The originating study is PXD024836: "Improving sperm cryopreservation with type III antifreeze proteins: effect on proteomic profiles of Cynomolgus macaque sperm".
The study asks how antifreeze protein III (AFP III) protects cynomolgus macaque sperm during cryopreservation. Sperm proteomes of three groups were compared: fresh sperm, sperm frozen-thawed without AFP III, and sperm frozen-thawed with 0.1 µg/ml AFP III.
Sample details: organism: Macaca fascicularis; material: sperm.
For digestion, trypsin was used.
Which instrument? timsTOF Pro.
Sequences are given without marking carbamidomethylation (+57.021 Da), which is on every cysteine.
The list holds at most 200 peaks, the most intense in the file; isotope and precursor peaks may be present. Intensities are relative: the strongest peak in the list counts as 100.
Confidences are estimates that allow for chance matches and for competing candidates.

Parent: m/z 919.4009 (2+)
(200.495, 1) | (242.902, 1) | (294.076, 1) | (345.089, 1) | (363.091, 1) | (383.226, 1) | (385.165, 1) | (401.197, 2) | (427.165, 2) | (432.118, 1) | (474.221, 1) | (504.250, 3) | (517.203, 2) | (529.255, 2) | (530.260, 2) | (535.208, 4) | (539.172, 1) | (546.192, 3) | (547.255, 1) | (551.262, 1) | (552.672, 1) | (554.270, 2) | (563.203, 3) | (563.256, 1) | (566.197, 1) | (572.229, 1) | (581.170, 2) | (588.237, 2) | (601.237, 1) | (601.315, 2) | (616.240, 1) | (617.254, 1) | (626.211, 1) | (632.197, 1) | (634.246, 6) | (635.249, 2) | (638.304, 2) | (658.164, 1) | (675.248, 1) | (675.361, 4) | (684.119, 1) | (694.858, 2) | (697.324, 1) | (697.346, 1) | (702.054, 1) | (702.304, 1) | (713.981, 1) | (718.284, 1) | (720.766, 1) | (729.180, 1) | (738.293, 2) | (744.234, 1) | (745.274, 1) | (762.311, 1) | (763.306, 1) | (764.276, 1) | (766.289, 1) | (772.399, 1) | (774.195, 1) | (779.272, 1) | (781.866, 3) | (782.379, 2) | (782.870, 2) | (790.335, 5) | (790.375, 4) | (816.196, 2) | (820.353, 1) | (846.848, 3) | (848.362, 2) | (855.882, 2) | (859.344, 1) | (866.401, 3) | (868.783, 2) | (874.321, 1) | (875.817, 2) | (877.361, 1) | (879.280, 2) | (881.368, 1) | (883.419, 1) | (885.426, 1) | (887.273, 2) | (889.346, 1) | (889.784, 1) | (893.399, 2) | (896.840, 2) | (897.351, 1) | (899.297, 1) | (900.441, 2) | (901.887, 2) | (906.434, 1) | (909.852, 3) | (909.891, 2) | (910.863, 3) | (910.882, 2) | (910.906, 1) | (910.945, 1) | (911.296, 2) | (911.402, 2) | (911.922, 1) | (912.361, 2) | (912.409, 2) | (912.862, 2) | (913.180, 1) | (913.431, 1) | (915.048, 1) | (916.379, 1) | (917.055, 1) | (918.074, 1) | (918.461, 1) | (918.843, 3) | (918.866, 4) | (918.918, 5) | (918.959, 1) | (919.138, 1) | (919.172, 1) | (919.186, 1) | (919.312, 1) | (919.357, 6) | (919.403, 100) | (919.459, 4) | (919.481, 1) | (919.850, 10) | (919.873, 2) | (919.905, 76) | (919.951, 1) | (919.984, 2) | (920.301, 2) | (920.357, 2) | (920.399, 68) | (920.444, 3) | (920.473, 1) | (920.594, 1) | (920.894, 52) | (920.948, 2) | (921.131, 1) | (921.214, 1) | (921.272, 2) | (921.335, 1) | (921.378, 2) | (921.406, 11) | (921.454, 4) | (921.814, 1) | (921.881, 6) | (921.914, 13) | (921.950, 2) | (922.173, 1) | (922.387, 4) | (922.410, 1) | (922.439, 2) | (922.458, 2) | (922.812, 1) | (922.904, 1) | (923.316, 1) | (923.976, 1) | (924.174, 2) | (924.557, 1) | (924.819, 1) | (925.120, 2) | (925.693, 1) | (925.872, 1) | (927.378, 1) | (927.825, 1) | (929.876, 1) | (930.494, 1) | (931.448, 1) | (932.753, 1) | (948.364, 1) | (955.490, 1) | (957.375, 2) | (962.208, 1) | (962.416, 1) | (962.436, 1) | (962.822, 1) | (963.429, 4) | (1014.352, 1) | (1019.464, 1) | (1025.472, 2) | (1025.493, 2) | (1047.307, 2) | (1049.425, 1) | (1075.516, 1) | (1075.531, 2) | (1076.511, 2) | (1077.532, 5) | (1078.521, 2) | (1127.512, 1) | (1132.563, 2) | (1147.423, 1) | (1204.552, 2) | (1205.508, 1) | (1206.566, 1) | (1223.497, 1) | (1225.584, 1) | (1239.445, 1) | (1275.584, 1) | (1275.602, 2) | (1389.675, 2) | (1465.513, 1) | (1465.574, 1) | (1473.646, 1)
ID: CDSSLAELGDDKLGDDK
Estimated confidence: moderate
Measured neutral mass: 1836.787 Da
Peaks accounted for:
345.089	b3-H2O
363.091	b3
432.118	b4-H2O
529.255	y5-H2O
563.203	b5
616.240	b6-H2O
634.246	b6
635.249	b6 iso1
638.304	y12 2+
675.361	y6
694.858	y13 2+
745.274	b7-H2O
781.866	y15 2+
790.375	y7
910.906	p-NH3 2+
911.402	p-NH3 2+ iso1
919.403	p 2+
962.436	y9
1075.531	y10
1204.552	y11
1275.602	y12